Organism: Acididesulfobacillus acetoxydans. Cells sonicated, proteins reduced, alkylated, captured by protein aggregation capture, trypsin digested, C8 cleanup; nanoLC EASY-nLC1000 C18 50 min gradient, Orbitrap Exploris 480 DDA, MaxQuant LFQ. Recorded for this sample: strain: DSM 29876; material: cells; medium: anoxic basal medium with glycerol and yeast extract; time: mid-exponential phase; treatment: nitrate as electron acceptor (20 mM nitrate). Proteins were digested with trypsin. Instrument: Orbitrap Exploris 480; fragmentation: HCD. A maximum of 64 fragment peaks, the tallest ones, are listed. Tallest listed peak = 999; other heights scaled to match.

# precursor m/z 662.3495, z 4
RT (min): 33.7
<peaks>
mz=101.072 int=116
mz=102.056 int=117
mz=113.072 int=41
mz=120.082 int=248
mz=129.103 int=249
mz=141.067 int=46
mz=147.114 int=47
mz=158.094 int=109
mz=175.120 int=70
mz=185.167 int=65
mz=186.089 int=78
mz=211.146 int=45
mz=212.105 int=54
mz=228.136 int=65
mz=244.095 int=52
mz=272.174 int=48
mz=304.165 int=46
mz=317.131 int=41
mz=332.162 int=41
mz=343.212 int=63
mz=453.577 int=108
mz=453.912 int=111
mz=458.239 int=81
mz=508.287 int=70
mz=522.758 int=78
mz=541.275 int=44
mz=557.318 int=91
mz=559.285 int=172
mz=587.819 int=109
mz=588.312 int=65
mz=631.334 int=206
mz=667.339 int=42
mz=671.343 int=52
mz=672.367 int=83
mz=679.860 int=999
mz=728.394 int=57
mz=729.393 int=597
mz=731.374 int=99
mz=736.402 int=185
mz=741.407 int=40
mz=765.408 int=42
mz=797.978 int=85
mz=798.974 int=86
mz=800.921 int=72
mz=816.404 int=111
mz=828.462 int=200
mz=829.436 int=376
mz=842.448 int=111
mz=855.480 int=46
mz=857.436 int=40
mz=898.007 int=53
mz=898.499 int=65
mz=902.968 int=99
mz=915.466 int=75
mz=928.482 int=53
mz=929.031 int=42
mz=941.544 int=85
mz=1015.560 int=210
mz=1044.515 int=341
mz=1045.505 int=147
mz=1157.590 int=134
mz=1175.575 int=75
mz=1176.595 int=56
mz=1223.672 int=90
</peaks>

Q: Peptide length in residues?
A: 23 residues in total.

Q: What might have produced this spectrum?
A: AKTQGELNFGELPSFVLEEPRER
Confidence in the match: 99%

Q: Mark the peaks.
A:
679.860  y11++
829.436  y14++
120.082  F immonium
631.334  y10++
736.402  y12++
1157.590  y9-NH3+
102.056  E immonium
101.072  Q immonium
816.404  y21+++
842.448  b8+
453.912  y11+++ 13C
587.819  y9++
158.094  y1-NH3+
453.577  y11+++
902.968  y15++
557.318  y4+
186.089  internal-QG
1175.575  b11+
800.921  y13++
175.120  y1+
228.136  internal-LN
728.394  b7+
928.482  y7+
671.343  y11-NH3++
304.165  y2+
211.146  internal-LP
332.162  internal-PSF

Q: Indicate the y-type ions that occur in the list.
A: y1, y2, y4, y7, y9, y10, y11, y12, y13, y14, y15 and y21.

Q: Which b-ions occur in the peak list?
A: b7, b8 and b11.